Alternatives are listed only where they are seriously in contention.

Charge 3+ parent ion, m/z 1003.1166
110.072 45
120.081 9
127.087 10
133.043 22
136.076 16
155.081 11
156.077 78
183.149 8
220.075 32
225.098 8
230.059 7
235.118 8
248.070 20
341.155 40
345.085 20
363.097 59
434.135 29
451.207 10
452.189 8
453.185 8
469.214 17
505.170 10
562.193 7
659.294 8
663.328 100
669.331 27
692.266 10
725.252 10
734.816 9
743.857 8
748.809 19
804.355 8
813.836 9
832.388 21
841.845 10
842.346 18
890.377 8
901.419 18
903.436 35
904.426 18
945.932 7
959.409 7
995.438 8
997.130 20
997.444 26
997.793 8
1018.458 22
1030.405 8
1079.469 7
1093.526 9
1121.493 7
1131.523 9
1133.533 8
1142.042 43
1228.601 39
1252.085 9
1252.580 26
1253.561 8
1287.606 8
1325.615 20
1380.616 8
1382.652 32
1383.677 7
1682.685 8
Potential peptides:
1. C(+57.02)SDAAGYPHATHDLEGPPLDAYSIQGQH, 99%
Modifications: carbamidomethylation on C1
Calculated monoisotopic mass: 3006.3202 Da
Mass error: +2.6 ppm
Bonds covered: 21 of 27
Species: Homo sapiens
Neutral mass: 3006.328 Da
Order taken from the database: C1-S2, H9-A10, T11-D13, S23-I24, G26-Q27
Identified fragments:
y1	156.077
y3	341.155
y4	469.214
y6	669.331
y7	832.388
y8	903.436
y9	1018.458
y10	1131.523
y11	1228.601
y12++	663.328
y13	1382.652
y20++	1093.526
y21++	1142.042
y23++	1252.085
y24++	1287.606
y26++	1380.616
b2	248.070
b3	363.097
b4	434.135
b5	505.170
b6	562.193
b7	725.252
b10	1030.405
b13++	692.266
b14++	748.809
b16	1682.685
b16++	841.845
b17++	890.377
b19++	995.438
y4-H2O	451.207
y4-NH3	452.189
y21-NH3++	1133.533
b2-H2O	230.059
b3-H2O	345.085
b21-H2O++	1079.469
a1	133.043
a2	220.075
parent-NH3+++	997.444
int GP-CO	127.087
int GP	155.081
int PH	235.118
immonium H	110.072
immonium Y	136.076
b16++ isotope	842.346

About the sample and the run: Sample source (organism): Homo sapiens. Recorded for this sample: material: formalin-fixed paraffin-embedded tumor tissue; clinical group: diffuse large B-cell lymphoma; mixed: patient tumor and super-SILAC cell line standard; extract: tryptic peptides, strong anion exchange fractionation. Fragmentation method: HCD.